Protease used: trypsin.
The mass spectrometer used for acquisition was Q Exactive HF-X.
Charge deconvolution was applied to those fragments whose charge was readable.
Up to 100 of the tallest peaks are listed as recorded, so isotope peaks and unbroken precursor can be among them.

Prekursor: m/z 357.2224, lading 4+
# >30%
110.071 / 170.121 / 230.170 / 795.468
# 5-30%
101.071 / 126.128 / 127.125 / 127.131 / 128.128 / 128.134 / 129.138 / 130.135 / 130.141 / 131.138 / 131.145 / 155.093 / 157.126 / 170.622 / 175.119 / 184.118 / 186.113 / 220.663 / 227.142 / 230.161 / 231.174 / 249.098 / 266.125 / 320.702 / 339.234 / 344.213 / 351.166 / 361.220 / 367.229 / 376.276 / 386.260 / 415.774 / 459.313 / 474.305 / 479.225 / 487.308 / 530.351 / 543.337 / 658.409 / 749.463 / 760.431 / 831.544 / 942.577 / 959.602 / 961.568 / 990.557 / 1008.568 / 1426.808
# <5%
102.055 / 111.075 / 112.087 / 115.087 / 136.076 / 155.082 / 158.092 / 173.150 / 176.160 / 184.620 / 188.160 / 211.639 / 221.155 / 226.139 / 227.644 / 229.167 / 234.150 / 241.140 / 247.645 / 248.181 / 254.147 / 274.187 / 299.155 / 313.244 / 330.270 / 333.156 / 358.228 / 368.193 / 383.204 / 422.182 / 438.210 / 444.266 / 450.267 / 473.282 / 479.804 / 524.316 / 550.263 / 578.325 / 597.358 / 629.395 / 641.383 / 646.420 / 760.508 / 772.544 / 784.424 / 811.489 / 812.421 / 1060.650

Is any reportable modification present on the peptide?
Yes, it has a TMT 6/10/11-plex tag on the N-terminus and a TMT 6/10/11-plex tag on K8.

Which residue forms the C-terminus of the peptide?
Lysine [K].

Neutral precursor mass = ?
Mass (neutral) 1424.860 Da, computed as (m/z − 1.00728) × 4.

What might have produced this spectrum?
1. (tmt)-HTQALNRK(tmt) (confidence 98%)

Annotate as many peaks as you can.
101.071	immonium Q
110.071	immonium H
111.075	immonium H iso1
112.087	immonium R-NH3
126.128	reporter
127.125	reporter
127.131	reporter
128.128	reporter
128.134	reporter
129.138	reporter
130.135	reporter
130.141	reporter
131.138	reporter
131.145	reporter
184.118	b1 2+
184.620	b1 2+ iso1
230.170	tag ion
231.174	tag ion iso1
339.234	a1
367.229	b1
376.276	y1
415.774	y5 2+
450.267	b2-H2O
479.804	y6 2+
578.325	b3-H2O
629.395	y3-NH3
646.420	y3

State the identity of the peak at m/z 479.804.
Assignment for m/z 479.804: y6 2+, i.e. the last 6 residues (QALNRK), charge 2+.

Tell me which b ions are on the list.
b1.

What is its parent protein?
Early endosome antigen 1 (EEA1, Q15075), residues 1341 to 1348.